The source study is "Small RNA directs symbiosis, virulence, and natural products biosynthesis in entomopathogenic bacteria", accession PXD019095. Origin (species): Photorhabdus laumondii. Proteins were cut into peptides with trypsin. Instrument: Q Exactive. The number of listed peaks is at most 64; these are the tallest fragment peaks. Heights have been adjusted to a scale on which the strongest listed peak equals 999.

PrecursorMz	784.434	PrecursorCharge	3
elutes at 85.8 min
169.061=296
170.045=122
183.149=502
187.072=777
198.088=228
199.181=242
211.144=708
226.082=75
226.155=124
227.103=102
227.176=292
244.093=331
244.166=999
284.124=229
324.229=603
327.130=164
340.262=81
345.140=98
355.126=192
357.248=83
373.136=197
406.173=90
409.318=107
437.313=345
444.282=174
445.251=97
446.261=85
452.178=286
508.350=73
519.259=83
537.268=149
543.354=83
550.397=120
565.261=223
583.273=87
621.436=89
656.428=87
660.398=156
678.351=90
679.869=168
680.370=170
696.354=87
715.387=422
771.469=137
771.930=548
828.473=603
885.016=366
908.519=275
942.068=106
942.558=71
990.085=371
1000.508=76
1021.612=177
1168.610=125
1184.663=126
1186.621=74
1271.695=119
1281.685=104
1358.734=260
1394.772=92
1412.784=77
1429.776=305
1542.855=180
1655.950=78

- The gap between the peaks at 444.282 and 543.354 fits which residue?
  That is a gap of 99.072, so it matches valine (V) (residue mass 99.068).

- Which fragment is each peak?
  {"244.166": "y2 +PK", "357.248": "y3 +L", "444.282": "y4 +S", "543.354": "y5 +V", "656.428": "y6 +I", "771.469": "y7 +D", "908.519": "y8 +H", "1021.612": "y9 +L", "1184.663": "y10 +Y", "1271.695": "y11 +S", "1358.734": "y12 +S", "679.869": "y12²⁺", "1429.776": "y13 +A", "715.387": "y13²⁺", "1542.855": "y14 +I", "771.930": "y14²⁺", "1655.950": "y15 +I", "828.473": "y15²⁺", "885.016": "y16²⁺ +I", "990.085": "y18²⁺ +PL", "187.072": "b2 +EG", "244.093": "b3 +G", "373.136": "b4 +E", "583.273": "b6 +PL", "696.354": "b7 +I", "226.155": "y2-H2O", "169.061": "b2-H2O", "226.082": "b3-H2O", "355.126": "b4-H2O", "452.178": "b5-H2O", "565.261": "b6-H2O", "678.351": "b7-H2O", "345.140": "a4", "183.149": "int PL-CO", "199.181": "int LI-CO", "211.144": "int PL", "227.103": "int EP", "227.176": "int LI", "284.124": "int GEP", "324.229": "int PLI", "340.262": "int LII", "437.313": "int PLII", "550.397": "int PLIII", "621.436": "int PLIIIA", "680.370": "y12²⁺ M+1"}

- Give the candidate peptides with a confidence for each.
  EGGEPLIIIASSYLHDIVSLPK
P(correct): 99%

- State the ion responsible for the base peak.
  The signal at m/z 244.166 corresponds to y2, namely the last 2 residues (PK), charge 1+.

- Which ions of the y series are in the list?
  y2, y3, y4, y5, y6, y7, y8, y9, y10, y11, y12, y13, y14, y15, y16 and y18.